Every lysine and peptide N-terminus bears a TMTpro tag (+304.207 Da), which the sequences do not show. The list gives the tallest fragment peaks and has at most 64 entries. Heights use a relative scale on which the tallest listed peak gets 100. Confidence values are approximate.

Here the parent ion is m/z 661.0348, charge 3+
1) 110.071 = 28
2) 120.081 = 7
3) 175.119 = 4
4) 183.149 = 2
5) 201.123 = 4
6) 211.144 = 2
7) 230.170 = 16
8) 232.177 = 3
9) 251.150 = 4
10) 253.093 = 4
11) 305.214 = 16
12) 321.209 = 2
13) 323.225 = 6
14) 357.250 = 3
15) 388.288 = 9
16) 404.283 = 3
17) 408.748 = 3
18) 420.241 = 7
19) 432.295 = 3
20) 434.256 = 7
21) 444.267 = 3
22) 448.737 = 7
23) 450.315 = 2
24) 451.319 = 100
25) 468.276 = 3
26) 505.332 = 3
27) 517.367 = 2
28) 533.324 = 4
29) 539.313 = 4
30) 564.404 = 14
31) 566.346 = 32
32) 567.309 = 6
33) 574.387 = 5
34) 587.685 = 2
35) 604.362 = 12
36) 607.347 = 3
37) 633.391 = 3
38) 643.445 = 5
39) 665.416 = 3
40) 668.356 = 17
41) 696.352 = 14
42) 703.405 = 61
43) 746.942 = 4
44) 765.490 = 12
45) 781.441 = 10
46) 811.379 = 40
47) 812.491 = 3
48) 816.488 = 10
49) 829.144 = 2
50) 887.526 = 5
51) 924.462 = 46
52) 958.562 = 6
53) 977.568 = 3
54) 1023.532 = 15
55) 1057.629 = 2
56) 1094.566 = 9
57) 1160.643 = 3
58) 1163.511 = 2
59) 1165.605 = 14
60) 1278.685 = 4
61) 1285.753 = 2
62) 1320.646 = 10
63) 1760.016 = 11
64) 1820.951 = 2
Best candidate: DFEN[Deamidated]LVAAIHDK
Estimated confidence: 99%
Molecular formula: C77[13C]14H143N17[15N]4O27 | Theoretical neutral mass: 1980.0813 Da | Error: +0.6 ppm | Bond coverage: 11 of 11 | Protein's organism: Mus musculus | Measured neutral mass: 1980.083 Da | Order taken from the database: none
Ions assigned: 110.071: immonium H; 120.081: immonium F; 251.150: internal IH; 253.093: internal HD; 305.214: tag ion; 408.748: y4++; 420.241: b1+; 444.267: y5++; 451.319: y1+; 539.313: a2+; 566.346: y2+; 567.309: b2+; 668.356: a3+; 696.352: b3+; 703.405: y3+; 811.379: b4+; 816.488: y4+; 887.526: y5+; 924.462: b5+; 958.562: y6+; 1023.532: b6+; 1057.629: y7+; 1094.566: b7+; 1165.605: b8+; 1278.685: b9+; 1285.753: y9+

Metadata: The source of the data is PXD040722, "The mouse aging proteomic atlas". Organism of origin: Mus musculus. Digestion: trypsin. MS/MS acquired on Orbitrap Fusion Lumos.